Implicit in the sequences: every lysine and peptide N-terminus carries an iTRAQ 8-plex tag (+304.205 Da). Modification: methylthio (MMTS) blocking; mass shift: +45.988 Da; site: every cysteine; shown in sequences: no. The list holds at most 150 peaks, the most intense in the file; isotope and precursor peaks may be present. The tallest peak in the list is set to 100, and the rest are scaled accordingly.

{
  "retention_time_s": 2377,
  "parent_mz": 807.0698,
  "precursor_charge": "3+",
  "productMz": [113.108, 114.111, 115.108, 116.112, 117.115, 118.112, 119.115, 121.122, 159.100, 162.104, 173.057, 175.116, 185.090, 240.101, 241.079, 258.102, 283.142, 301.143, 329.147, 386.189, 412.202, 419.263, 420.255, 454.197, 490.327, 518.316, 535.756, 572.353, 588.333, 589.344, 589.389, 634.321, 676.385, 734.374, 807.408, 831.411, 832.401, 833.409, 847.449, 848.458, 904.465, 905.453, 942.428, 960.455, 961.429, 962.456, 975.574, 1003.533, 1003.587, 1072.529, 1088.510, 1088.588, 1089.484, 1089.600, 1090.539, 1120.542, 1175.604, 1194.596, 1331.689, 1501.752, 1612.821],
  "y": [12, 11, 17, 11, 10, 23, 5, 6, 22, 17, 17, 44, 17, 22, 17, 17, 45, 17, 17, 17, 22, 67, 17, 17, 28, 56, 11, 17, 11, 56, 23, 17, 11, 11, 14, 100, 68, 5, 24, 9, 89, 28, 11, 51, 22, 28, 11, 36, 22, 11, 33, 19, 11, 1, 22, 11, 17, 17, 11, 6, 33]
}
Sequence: NVASGGGGVGDGVQEPTTGNWR
How sure: 0.99
Close rivals: -
Molecular formula: C94[13C]7H159N32[15N]O36
Monoisotopic mass: 2418.1831 Da
Bond coverage: 11 of 21
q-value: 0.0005
Protein's organism: Homo sapiens
Observed mass: 2418.188 Da
Peak annotations: 113.108 tag reporter, 114.111 tag reporter, 115.108 tag reporter, 116.112 tag reporter, 117.115 tag reporter, 118.112 tag reporter, 119.115 tag reporter, 121.122 tag reporter, 173.057 internal GD, 175.116 y1, 419.263 b1, 490.327 a2, 518.316 b2, 535.756 y9-H2O²⁺, 676.385 b4, 831.411 y7, 847.449 b7, 848.458 b7 13C, 904.465 b8, 942.428 y8-H2O, 960.455 y8, 1003.533 b9, 1088.510 y9, 1175.604 b11, 1331.689 b13

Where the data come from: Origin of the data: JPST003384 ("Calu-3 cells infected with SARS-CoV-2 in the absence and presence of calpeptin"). The sample was obtained from Homo sapiens. For digestion, trypsin was used. Instrument for these spectra: TripleTOF 5600.